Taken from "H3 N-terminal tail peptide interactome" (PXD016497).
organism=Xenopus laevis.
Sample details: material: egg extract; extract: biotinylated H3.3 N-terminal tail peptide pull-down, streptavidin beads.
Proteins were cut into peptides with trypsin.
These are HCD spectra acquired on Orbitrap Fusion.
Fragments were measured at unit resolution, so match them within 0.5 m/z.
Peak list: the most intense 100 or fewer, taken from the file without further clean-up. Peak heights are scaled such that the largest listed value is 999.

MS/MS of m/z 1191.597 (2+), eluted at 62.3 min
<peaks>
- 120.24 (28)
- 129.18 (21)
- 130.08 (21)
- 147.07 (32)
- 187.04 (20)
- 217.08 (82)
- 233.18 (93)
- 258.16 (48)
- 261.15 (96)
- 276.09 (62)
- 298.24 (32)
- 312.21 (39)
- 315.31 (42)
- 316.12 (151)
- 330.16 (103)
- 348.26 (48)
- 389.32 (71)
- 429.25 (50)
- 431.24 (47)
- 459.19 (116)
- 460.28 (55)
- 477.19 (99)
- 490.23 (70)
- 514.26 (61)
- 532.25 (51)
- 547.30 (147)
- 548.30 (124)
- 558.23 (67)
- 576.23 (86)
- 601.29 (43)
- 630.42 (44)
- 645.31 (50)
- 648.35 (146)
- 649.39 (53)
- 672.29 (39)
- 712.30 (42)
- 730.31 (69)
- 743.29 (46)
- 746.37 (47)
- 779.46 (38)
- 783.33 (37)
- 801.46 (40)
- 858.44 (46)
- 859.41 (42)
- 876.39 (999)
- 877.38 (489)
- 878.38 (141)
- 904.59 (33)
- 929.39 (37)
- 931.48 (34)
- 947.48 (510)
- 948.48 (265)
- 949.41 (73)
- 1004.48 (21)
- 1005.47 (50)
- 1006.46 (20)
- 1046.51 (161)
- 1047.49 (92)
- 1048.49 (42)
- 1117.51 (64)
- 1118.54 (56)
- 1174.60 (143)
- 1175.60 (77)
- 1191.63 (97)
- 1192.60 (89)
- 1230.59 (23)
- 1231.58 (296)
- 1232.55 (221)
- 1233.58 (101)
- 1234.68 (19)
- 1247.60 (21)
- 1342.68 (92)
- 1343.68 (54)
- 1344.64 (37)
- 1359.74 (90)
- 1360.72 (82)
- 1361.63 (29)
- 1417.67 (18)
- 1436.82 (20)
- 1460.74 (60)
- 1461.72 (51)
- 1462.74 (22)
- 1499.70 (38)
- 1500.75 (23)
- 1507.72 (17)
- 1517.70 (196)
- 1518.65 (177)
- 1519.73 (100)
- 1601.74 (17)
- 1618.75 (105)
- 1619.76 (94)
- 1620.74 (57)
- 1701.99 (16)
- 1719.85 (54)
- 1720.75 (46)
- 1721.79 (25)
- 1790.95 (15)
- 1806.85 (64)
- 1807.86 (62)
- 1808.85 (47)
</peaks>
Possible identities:
1. FLSEVSTTGTQGGAVAPMTGTIEK (prob. 99%)
PTMs: none; Calculated monoisotopic mass: 2381.1784 Da; Explained intensity: 73%; Order not fixed by the main ion series: F1-L2
Matched peaks: 147.07 (y1), 276.09 (y2), 389.32 (y3), 490.23 (y4), 547.30 (y5), 648.35 (y6), 779.46 (y7), 876.39 (y8), 947.48 (y9), 1046.51 (y10), 1117.51 (y11), 1174.60 (y12), 1231.58 (y13), 1359.74 (y14), 1460.74 (y15), 1517.70 (y16), 1618.75 (y17), 1719.85 (y18), 1806.85 (y19), 261.15 (b2), 348.26 (b3), 477.19 (b4), 576.23 (b5), 130.08 (y1-NH3), 258.16 (y2-H2O), 858.44 (y8-H2O), 929.39 (y9-H2O), 1342.68 (y14-NH3), 1499.70 (y16-H2O), 1601.74 (y17-NH3), 330.16 (b3-H2O), 459.19 (b4-H2O), 558.23 (b5-H2O), 645.31 (b6-H2O), 746.37 (b7-H2O), 1005.47 (b10-H2O), 1247.60 (b13-H2O), 1417.67 (b15-H2O), 233.18 (a2), 649.39 (y6 13C), 877.38 (y8 13C), 948.48 (y9 13C), 1047.49 (y10 13C), 1118.54 (y11 13C), 1175.60 (y12 13C), 1232.55 (y13 13C), 1343.68 (y14-NH3 13C), 1360.72 (y14 13C), 1461.72 (y15 13C), 1518.65 (y16 13C), 1619.76 (y17 13C), 1720.75 (y18 13C)